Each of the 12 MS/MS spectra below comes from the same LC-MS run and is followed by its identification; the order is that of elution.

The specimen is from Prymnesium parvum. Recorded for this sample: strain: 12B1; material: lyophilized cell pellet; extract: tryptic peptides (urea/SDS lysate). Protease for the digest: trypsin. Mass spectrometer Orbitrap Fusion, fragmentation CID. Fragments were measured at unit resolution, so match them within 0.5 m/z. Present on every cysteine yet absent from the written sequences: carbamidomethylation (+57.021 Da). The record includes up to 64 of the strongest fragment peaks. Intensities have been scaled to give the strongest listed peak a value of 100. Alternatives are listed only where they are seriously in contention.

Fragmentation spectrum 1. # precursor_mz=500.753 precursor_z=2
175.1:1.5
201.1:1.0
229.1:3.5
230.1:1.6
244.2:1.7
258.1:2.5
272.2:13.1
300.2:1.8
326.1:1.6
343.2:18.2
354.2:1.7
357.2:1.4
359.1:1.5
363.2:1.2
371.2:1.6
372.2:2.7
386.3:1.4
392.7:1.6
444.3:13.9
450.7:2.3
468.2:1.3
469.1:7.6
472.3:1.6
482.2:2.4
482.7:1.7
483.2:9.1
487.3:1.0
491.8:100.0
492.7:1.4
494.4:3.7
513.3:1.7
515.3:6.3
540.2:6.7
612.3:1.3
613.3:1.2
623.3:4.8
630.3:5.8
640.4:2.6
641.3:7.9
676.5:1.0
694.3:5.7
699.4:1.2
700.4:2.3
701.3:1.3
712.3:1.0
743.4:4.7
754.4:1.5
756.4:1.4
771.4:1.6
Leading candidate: QELDATAPR, secure
Peak labels: 272.2 is y2 | 444.3 is y4 | 515.3 is y5 | 743.4 is y7 | 372.2 is y7(2+) | 258.1 is b2 | 469.1 is b4-NH3 | 540.2 is b5-NH3 | 640.4 is b6-H2O | 641.3 is b6-NH3 | 343.2 is y3 or a3 | 491.8 is precursor-H2O(2+)

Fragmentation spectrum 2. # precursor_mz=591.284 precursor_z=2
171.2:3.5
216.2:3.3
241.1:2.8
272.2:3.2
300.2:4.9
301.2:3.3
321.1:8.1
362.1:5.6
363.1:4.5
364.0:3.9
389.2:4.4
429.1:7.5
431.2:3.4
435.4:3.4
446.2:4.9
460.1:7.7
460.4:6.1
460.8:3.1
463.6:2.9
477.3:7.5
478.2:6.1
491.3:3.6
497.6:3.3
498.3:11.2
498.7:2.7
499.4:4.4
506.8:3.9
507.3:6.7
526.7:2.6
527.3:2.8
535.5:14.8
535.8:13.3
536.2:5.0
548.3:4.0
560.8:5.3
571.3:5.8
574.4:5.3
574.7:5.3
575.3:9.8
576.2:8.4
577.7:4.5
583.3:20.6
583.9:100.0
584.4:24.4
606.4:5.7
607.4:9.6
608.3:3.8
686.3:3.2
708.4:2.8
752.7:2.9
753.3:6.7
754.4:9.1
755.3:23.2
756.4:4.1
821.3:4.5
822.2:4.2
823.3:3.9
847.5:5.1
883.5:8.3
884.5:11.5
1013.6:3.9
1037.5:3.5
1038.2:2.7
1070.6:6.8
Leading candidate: LGEEFEDSKK, probable
Peak labels: 362.1 is y3 | 477.3 is y4 | 606.4 is y5 | 753.3 is y6 | 171.2 is b2 | 300.2 is b3 | 429.1 is b4 | 460.1 is y4-NH3 | 272.2 is a3

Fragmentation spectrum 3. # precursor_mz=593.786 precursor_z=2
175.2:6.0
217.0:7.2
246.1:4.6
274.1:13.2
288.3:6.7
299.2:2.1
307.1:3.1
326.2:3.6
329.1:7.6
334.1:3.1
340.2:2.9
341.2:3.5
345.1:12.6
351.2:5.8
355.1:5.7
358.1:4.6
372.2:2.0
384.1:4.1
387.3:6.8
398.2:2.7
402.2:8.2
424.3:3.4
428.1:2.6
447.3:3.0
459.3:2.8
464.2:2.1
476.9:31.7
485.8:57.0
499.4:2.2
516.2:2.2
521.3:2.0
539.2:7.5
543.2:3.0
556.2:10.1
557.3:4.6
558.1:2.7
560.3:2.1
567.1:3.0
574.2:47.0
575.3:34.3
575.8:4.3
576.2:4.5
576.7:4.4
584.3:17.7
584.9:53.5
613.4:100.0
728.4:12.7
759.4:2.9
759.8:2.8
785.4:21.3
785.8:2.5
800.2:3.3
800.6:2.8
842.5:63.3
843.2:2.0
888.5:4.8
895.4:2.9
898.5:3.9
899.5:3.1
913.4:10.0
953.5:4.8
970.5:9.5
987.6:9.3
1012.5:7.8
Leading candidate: TDQGGDPEIVR, secure
Peak labels: 175.2 is y1 | 274.1 is y2 | 387.3 is y3 | 613.4 is y5 | 728.4 is y6 | 785.4 is y7 | 842.5 is y8 | 970.5 is y9 | 485.8 is y9(2+) | 217.0 is b2 | 345.1 is b3 | 402.2 is b4 | 459.3 is b5 | 574.2 is b6 | 800.2 is b8 | 913.4 is b9 | 1012.5 is b10 | 499.4 is y4-NH3 | 953.5 is y9-NH3 | 476.9 is y9-H2O(2+) | 384.1 is b4-H2O | 556.2 is b6-H2O | 895.4 is b9-H2O | 584.9 is precursor-H2O(2+)

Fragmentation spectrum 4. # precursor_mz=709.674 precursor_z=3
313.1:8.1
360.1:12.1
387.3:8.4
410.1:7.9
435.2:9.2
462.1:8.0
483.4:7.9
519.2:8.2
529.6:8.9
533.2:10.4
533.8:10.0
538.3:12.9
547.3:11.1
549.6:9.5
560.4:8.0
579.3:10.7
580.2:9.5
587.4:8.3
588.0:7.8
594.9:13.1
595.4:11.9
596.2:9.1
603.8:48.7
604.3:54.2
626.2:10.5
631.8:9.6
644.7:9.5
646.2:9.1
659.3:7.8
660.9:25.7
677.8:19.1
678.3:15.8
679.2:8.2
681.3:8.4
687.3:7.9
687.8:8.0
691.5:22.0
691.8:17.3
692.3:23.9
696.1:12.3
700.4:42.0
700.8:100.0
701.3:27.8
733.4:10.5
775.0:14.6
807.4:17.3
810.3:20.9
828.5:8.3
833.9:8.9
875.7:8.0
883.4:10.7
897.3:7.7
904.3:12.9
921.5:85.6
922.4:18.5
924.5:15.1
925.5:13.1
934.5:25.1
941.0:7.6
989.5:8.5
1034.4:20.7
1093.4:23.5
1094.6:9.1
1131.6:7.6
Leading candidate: TTLNHADSGPVINDTEVDTK, probable
Peak labels: 462.1 is y4 | 692.3 is y6 | 807.4 is y7 | 921.5 is y8 | 1034.4 is y9 | 687.8 is y13(2+) | 897.3 is b9 | 547.3 is b11(2+) | 604.3 is b12(2+) | 660.9 is b13(2+) | 904.3 is y8-NH3 | 538.3 is b11-H2O(2+) | 594.9 is b12-H2O(2+) | 922.4 is y8+i

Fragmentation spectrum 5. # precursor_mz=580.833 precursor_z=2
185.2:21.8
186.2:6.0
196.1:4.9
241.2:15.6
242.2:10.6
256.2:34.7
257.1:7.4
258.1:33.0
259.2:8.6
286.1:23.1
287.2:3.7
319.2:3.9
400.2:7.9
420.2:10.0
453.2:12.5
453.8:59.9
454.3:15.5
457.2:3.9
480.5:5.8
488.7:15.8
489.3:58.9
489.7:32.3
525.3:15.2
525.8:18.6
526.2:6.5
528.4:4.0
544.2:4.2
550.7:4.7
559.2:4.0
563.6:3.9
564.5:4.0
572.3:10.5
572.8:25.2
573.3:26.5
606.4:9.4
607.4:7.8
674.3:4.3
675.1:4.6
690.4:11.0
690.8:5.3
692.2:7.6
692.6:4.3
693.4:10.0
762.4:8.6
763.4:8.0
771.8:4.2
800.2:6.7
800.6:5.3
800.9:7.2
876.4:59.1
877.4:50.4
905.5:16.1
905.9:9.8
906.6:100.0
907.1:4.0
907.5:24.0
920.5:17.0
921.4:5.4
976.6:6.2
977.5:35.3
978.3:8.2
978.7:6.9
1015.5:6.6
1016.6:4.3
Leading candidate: LAAPTLNVAYK, probable
Peak labels: 905.5 is y8 | 453.2 is y8(2+) | 976.6 is y9 | 489.3 is y9(2+) | 185.2 is b2 | 256.2 is b3 | 454.3 is b5 | 690.4 is y6-NH3 | 762.4 is b8-H2O

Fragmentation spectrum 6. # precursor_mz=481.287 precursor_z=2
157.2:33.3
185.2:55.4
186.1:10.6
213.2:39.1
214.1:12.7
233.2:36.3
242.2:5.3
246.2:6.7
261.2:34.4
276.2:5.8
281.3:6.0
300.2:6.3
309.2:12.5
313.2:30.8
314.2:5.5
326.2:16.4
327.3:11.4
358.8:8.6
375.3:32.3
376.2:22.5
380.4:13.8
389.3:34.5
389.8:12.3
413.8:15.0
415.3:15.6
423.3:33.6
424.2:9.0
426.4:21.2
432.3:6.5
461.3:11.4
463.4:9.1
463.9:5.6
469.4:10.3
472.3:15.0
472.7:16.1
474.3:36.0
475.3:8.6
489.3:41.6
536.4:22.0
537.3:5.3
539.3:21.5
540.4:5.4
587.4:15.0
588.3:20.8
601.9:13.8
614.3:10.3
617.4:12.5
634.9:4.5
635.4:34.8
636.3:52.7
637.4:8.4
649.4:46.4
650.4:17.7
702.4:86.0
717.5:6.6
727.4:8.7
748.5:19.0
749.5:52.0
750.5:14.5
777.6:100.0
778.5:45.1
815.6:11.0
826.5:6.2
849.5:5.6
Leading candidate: AIQLIFEK, secure
Peak labels: 276.2 is y2 | 423.3 is y3 | 536.4 is y4 | 649.4 is y5 | 777.6 is y6 | 389.3 is y6(2+) | 185.2 is b2 | 313.2 is b3 | 426.4 is b4 | 539.3 is b5 | 815.6 is b7 | 157.2 is a2 | 472.3 is precursor-H2O(2+) | 424.2 is y3+i | 537.3 is y4+i | 540.4 is b5+i | 650.4 is y5+i | 778.5 is y6+i

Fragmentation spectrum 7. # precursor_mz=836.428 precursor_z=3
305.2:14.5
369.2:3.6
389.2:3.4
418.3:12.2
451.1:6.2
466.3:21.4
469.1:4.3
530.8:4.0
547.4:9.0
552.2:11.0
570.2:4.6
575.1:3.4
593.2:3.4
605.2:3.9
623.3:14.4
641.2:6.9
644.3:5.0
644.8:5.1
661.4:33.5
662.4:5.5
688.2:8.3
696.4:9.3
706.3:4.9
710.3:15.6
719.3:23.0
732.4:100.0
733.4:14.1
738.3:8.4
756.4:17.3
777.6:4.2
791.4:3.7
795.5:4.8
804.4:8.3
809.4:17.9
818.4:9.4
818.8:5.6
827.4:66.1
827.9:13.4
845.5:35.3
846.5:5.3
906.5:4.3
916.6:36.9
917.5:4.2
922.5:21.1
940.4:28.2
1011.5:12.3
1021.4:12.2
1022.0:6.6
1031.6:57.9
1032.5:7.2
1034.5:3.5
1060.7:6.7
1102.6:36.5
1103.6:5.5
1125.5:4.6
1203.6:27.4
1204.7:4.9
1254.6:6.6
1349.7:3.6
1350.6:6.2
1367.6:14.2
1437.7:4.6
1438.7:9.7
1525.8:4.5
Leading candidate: DPNAGQLPLQGQPMPQQQIPPPR, probable
Peak labels: 369.2 is y3 | 466.3 is y4 | 418.3 is y7(2+) | 1060.7 is y9 | 530.8 is y9(2+) | 644.8 is y11(2+) | 696.4 is b7 | 1034.5 is b10 | 1021.4 is b19(2+) | 818.4 is y7-NH3 | 827.9 is b16-H2O(2+)

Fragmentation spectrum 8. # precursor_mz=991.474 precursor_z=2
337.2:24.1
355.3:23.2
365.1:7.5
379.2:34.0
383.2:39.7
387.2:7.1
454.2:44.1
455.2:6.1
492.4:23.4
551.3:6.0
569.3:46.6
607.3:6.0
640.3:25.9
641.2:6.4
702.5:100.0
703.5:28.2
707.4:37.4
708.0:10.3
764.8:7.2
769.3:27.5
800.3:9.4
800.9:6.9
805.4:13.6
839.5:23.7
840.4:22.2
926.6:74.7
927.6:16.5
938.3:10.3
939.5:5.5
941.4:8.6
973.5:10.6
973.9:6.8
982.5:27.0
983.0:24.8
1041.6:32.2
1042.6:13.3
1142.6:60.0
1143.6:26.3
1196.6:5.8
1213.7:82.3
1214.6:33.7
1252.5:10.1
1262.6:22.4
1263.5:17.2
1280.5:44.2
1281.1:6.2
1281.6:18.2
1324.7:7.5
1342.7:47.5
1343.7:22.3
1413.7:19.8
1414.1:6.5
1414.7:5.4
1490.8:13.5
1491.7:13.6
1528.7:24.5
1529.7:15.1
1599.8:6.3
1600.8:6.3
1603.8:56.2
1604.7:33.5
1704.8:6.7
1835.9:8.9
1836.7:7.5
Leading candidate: [Gln->pyro-Glu]-QGTIADAEATDSHPIITMK, secure
Peak labels: 379.2 is y3 | 492.4 is y4 | 702.5 is y6 | 839.5 is y7 | 926.6 is y8 | 1041.6 is y9 | 1142.6 is y10 | 1213.7 is y11 | 607.3 is y11(2+) | 1342.7 is y12 | 1413.7 is y13 | 707.4 is y13(2+) | 1528.7 is y14 | 764.8 is y14(2+) | 1599.8 is y15 | 800.3 is y15(2+) | 383.2 is b4 | 454.2 is b5 | 569.3 is b6 | 640.3 is b7 | 769.3 is b8 | 840.4 is b9 | 941.4 is b10 | 1280.5 is b13 | 1490.8 is b15 | 1603.8 is b16 | 1704.8 is b17 | 1835.9 is b18 | 1196.6 is y11-NH3 | 1324.7 is y12-H2O | 365.1 is b4-H2O | 551.3 is b6-H2O | 1262.6 is b13-H2O | 355.3 is a4 | 1252.5 is a13 | 982.5 is precursor-H2O(2+) | 455.2 is b5+i | 641.2 is b7+i | 703.5 is y6+i | 927.6 is y8+i | 1042.6 is y9+i | 1214.6 is y11+i | 1343.7 is y12+i | 1491.7 is b15+i | 1529.7 is y14+i | 1600.8 is y15+i | 1604.7 is b16+i | 1836.7 is b18+i

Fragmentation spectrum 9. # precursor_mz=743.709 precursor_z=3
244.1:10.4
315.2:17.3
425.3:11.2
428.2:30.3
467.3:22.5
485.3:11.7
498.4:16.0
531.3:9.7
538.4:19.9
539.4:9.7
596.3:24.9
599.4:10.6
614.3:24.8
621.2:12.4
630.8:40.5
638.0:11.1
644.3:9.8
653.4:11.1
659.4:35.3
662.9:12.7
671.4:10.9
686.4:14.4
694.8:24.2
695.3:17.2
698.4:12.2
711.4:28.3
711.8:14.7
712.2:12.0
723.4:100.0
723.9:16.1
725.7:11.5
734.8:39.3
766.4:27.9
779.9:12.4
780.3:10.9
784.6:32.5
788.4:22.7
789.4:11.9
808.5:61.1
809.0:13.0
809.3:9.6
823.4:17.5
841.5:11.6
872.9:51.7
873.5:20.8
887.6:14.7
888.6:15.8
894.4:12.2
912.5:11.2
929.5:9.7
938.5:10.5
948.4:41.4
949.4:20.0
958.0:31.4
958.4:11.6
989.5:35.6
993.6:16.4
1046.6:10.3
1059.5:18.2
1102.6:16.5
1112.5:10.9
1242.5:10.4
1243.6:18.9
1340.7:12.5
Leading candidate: ATAAGLEGLGASTPTFIGTGSHGR, probable
Peak labels: 659.4 is y13(2+) | 694.8 is y14(2+) | 872.9 is y18(2+) | 929.5 is y19(2+) | 958.0 is y20(2+) | 993.6 is y21(2+) | 662.9 is y21(3+) | 244.1 is b3 | 315.2 is b4 | 485.3 is b6 | 841.5 is b10 | 912.5 is b11 | 599.4 is b14(2+) | 887.6 is b20(2+) | 467.3 is b6-H2O | 823.4 is b10-H2O | 894.4 is b11-H2O | 596.3 is b7-H2O or y6-H2O | 614.3 is y6 or b7 | 653.4 is b8-H2O or y7-H2O | 671.4 is y7 or b8 | 723.4 is y15(2+) or b16(2+) | 766.4 is b9-H2O or y8-H2O | 779.9 is y16(2+) or b17(2+) | 784.6 is y8 or b9 | 808.5 is y17(2+) or b18(2+)

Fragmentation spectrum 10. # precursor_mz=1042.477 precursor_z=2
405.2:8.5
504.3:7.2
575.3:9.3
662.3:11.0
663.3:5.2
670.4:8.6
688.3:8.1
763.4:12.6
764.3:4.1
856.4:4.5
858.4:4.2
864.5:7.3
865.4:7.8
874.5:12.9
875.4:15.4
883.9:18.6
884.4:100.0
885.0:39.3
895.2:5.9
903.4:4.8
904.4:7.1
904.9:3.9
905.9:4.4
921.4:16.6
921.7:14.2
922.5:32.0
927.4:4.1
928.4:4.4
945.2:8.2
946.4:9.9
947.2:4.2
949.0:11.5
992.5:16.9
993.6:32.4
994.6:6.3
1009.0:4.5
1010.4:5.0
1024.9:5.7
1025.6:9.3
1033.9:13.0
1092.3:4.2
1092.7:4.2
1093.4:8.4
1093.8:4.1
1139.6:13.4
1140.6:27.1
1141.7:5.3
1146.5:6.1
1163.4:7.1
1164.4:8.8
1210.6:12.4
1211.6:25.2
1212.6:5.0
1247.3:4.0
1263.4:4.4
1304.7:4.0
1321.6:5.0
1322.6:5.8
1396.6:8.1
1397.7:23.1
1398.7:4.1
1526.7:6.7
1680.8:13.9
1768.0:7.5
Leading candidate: TSEPGSEWAFAGTTSAVETR, secure
Peak labels: 405.2 is y3 | 504.3 is y4 | 575.3 is y5 | 662.3 is y6 | 763.4 is y7 | 864.5 is y8 | 921.4 is y9 | 992.5 is y10 | 1139.6 is y11 | 1210.6 is y12 | 1396.6 is y13 | 883.9 is y17(2+) | 688.3 is b7 | 874.5 is b8 | 1163.4 is b11 | 1321.6 is b13 | 903.4 is y9-H2O | 904.4 is y9-NH3 | 670.4 is b7-H2O | 856.4 is b8-H2O | 927.4 is b9-H2O | 1146.5 is b11-NH3 | 663.3 is y6+i | 764.3 is y7+i

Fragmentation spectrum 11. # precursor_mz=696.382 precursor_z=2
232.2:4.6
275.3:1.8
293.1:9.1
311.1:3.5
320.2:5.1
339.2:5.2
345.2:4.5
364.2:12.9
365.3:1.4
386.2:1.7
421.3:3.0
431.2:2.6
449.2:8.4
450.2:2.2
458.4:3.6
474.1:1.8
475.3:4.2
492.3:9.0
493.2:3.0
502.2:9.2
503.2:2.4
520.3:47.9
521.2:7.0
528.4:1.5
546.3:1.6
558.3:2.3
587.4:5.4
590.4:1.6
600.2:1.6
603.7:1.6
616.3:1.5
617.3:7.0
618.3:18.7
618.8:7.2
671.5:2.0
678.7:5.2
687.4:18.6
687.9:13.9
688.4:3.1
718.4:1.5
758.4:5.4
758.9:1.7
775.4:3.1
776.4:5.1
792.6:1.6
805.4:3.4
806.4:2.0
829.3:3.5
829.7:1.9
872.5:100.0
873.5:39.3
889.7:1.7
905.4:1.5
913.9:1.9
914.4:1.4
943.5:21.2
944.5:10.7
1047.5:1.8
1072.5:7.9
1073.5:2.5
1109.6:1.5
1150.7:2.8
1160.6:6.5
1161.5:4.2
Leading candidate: QLSSFASLNGIVR, probable
Peak labels: 558.3 is y5 | 671.5 is y6 | 758.4 is y7 | 1150.7 is y11 | 311.1 is b3-H2O | 617.3 is b6-NH3 | 687.4 is precursor-H2O(2+)

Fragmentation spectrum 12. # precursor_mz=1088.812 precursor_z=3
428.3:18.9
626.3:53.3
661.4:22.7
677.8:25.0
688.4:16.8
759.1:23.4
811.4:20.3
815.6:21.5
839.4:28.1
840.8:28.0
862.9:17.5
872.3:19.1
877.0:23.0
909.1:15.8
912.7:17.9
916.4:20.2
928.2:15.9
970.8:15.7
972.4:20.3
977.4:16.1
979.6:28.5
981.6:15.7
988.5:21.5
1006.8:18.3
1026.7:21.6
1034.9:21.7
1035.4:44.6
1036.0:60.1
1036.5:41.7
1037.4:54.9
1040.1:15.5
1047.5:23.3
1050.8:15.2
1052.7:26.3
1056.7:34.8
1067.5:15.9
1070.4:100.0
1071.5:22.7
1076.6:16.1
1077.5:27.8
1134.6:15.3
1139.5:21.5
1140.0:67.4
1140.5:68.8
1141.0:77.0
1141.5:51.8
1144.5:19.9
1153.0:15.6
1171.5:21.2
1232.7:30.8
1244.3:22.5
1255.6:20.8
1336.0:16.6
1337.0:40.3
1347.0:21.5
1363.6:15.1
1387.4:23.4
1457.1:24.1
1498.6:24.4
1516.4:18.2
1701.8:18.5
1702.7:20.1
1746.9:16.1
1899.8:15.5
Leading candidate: RPDYEPGNFLGTSQWETDETWESYQTK, probable
Peak labels: 626.3 is y5 | 1171.5 is y9 | 1387.4 is y11 | 759.1 is y12(2+) | 916.4 is y14(2+) | 661.4 is b5 | 1076.6 is b9 | 1047.5 is b18(2+) | 1255.6 is b21(2+) | 1363.6 is b23(2+) | 1498.6 is y12-H2O